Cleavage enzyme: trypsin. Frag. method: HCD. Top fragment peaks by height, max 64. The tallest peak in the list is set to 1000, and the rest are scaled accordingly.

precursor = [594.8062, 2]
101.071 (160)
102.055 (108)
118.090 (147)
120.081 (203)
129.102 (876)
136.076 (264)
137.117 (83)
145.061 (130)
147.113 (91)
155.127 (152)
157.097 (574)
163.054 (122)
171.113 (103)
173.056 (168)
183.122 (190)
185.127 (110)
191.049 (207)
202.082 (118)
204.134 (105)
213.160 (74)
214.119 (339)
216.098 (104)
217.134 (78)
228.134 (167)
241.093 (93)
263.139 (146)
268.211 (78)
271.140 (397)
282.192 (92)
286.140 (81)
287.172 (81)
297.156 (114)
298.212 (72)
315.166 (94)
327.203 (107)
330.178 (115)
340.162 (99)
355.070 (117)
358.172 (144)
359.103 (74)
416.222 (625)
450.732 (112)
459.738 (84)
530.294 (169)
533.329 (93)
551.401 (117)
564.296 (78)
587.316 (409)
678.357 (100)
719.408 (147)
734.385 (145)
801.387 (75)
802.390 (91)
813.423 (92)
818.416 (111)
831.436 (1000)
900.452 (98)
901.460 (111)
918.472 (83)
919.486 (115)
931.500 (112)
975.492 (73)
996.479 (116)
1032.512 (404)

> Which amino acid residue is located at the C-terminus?
K, lysine.

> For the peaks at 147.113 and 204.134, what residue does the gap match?
Measured gap 57.021 versus residue mass 57.021: a match to glycine (G).

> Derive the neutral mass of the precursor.
Evaluating 2 × (m/z − 1.00728) gives 1187.598 Da.

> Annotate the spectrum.
831.436 y9; 129.102 a1; 416.222 y9²⁺; 157.097 b1; 587.316 y7; 1032.512 y12; 271.140 b3; 214.119 b2; 120.081 imm(F); 530.294 y6; 734.385 y8; 358.172 b4; 145.061 internal GS; 202.082 internal GGS; 330.178 a4; 450.732 y10-H2O²⁺; 901.460 y10-H2O+i; 204.134 y2; 216.098 internal GTG; 340.162 b4-H2O; 900.452 y10-H2O; 813.423 y9-H2O; 147.113 y1; 459.738 y10²⁺; 918.472 y10; 287.172 y3-H2O; 975.492 y11

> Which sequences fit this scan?
(carb)-LGGSPFGPAGTGK
Assignment confidence: 99%

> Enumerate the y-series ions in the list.
y1, y2, y6, y7, y8, y9, y10, y11 and y12.

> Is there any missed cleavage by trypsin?
It has none.

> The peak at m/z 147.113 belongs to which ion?
Peak at m/z 147.113, assigned y1: the last residue (K), charge 1+.